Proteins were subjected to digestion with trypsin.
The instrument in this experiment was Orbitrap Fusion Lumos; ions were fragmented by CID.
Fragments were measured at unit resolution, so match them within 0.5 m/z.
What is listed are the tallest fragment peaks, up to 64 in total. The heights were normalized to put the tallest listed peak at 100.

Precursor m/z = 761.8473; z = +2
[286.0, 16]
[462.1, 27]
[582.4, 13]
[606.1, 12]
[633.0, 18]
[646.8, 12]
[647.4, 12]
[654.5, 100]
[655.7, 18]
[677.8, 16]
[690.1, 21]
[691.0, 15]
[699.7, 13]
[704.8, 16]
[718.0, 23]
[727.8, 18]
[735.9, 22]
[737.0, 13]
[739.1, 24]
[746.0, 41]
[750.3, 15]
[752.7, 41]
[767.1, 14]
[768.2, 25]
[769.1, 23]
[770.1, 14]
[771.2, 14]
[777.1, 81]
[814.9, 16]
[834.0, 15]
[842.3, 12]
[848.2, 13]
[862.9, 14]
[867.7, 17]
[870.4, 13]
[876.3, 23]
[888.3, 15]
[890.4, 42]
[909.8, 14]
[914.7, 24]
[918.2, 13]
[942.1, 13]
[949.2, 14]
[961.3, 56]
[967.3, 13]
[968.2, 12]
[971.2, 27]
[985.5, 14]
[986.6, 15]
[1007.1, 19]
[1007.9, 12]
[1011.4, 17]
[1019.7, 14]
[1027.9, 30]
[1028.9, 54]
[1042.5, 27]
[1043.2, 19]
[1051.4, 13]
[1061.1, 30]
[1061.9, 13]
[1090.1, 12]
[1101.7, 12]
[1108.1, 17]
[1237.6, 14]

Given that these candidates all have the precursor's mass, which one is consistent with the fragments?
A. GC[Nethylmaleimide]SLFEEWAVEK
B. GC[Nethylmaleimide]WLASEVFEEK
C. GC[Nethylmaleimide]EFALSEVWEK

C

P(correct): 0.99
What each peak is: 777.1 = y_6 | 961.3 = y_8 | 890.4 = y_7 | 752.7 = prec-H2O²⁺ | 746.0 = b_6 | 1061.1 = b_9 | 462.1 = y_3 | 690.1 = y_5 | 633.0 = b_5 | 286.0 = b_2 | 1237.6 = y_10